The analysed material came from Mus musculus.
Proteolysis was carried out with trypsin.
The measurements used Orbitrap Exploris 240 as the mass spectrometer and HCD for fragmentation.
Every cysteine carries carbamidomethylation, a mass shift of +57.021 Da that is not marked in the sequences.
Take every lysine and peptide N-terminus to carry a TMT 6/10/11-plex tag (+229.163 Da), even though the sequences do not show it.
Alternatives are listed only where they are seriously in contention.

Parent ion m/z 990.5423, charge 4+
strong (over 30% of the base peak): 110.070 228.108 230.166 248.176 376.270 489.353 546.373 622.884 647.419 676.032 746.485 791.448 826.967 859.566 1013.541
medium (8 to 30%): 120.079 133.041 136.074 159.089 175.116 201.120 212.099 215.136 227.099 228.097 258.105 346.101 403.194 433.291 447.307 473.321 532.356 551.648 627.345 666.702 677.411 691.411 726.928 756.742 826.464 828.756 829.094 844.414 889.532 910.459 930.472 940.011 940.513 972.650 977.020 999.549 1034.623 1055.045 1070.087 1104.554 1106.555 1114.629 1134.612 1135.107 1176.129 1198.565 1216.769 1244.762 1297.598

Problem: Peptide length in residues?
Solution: 29 residues in total.

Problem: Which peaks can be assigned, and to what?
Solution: y1 +K (376.270), y2 +I (489.353), y3 +G (546.373), y4 +T (647.419), y5 +V (746.485), y6 +L (859.566), y7 +I (972.650), b5 (1034.623), b7 +PI (1244.762), b7^2 (622.884), b8^2 +H (691.411), b9^2 +A (726.928), b10^2 +E (791.448), b11^2 +A (826.967), b11^3 (551.648), b13^2 +PE (940.011), b14^2 +F (1013.541), b14^3 (676.032), b15^2 +I (1070.087), b16^2 +E (1134.612), b16^3 (756.742), a7 (1216.769), VT internal (201.120), PE internal (227.099), EQ internal (258.105), immonium H (110.070), immonium F (120.079), tag ion (230.166), b13^2 13C (940.513), b16^2 13C (1135.107)

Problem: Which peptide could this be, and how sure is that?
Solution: TKQFAPIHAEAPEFIEM(ox)SVEQEILVTGIK [very strong, 99%]